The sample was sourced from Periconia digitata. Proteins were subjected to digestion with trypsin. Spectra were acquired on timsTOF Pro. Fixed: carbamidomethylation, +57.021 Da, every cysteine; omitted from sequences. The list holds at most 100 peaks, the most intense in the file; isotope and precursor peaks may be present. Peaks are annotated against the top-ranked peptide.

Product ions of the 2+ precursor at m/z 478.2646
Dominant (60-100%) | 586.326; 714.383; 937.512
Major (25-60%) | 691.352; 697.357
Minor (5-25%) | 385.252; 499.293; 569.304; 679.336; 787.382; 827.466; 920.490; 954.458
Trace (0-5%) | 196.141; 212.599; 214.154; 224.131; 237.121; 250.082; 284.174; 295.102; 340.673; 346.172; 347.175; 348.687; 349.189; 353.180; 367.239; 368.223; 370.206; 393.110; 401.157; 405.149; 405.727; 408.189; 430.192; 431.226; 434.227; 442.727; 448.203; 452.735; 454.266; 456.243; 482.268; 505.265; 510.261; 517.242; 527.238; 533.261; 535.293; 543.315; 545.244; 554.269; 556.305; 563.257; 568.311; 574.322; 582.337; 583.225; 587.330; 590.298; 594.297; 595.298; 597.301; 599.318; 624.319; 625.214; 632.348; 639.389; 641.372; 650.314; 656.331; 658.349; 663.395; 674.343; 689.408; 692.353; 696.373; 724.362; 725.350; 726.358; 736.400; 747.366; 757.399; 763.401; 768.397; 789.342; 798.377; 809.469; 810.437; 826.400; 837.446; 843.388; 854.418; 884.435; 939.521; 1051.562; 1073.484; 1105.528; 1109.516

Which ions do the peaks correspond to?
a2 at 214.154 | y6-H2O^2 at 348.687 | b3-NH3 at 353.180 | y3-H2O at 367.239 | y3-NH3 at 368.223 | b3 at 370.206 | y3 at 385.252 | y7-NH3^2 at 405.727 | y4-NH3 at 482.268 | y4 at 499.293 | y5-H2O at 568.311 | y5-NH3 at 569.304 | y5 at 586.326 | y5+i at 587.330 | b6-H2O at 650.314 | y6-H2O at 696.373 | y6-NH3 at 697.357 | y6 at 714.383 | b7-H2O at 763.401 | y7-NH3 at 810.437 | y7 at 827.466

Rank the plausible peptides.
QLQSNPLR (firm)